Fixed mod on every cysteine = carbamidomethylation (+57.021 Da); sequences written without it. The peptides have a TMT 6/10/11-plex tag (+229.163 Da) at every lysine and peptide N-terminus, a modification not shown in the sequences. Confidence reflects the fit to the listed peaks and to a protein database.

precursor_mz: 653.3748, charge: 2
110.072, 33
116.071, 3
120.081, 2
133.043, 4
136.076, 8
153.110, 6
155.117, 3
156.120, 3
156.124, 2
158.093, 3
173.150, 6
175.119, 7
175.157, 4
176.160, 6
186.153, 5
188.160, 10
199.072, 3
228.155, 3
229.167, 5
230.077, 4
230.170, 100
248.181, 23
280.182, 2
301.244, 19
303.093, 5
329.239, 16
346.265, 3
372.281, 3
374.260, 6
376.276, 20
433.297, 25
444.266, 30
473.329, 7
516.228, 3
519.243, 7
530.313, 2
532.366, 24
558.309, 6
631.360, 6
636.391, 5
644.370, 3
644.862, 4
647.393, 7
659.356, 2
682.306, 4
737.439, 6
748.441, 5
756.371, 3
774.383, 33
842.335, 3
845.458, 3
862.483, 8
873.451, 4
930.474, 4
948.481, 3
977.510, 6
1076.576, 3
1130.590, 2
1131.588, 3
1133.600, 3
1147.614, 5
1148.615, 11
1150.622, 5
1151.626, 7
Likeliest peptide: VN[Deamidated]NTDVGK
Estimated probability: 99%
Mods: deamidation on N2
Matched intensity: 58%
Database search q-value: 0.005
Protein match: Fam-a protein (PF3D7_1463500, Q8IKK1)
Protein positions: 71-78
Species: Plasmodium falciparum
Residues the ladder does not order: none
Labelled peaks:
ion	m/z
y1 +K	376.276
y2 +G	433.297
y3 +V	532.366
y4 +D	647.393
y5 +T	748.441
y6 +N	862.483
y7 +N[Deamidated]	977.510
b1 +V	329.239
b2 +N[Deamidated]	444.266
b3 +N	558.309
b4 +T	659.356
b5 +D	774.383
b6 +V	873.451
b7 +G	930.474
y6-NH3	845.458
b5-H2O	756.371
a1	301.244
a3	530.313
a4	631.360
precursor-H2O^2	644.370
precursor-NH3^2	644.862
tag ion	230.170

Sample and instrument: The biological material was derived from Plasmodium falciparum. Sample conditions: run type: fraction series; material: live cells; treatment: SC83288 dose series and vehicle (DMSO); thermal challenge temperature: 37 °C; TMT channels: 10-point SC83288 concentration range and DMSO; fraction: 8. Digestion enzyme: trypsin. Which instrument and fragmentation? Q Exactive and HCD.